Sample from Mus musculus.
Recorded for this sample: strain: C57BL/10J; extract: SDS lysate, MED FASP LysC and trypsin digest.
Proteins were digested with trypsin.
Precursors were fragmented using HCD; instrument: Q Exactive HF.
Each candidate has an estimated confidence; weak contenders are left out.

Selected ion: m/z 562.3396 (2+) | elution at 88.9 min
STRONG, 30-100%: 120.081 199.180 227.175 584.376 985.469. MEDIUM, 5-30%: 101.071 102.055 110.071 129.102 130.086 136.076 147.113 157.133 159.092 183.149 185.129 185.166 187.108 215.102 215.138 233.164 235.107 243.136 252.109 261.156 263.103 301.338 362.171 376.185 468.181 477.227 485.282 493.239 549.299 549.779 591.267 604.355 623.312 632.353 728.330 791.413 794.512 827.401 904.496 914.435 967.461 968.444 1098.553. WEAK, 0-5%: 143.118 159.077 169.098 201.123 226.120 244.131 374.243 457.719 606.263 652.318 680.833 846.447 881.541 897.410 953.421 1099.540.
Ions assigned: a1 at 102.055 | y1-H2O at 129.102 | y1-NH3 at 130.086 | y1 at 147.113 | a2 at 215.138 | b2 at 243.136 | y3 at 374.243 | y5 at 584.376 | y7 at 794.512 | y8 at 881.541
Suggested sequence: ELSPLPLNLK [fairly confident, 90%]
Elemental formula: C52H90N12O15 | Calculated mass: 1122.6649 Da | Mass error: -0.2 ppm | Share of listed intensity explained: 15% | Cleavages seen: 5 of 9 | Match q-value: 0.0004 | Source protein: Cytoplasmic dynein 2 heavy chain 1 (Dync2h1, Q45VK7) | Residues: 3701-3710 | Organism: Mus musculus | Observed mass: 1122.665 Da
Likely interfering peptide: LIVDFLASVHNTDNK [z=3] - b2 at 227.175 | y2 at 261.156 | y3 at 376.185 | y4 at 477.227 | y6 at 728.330 | y7 at 827.401 | y8 at 914.435 | y9 at 985.469 | y10 at 1098.553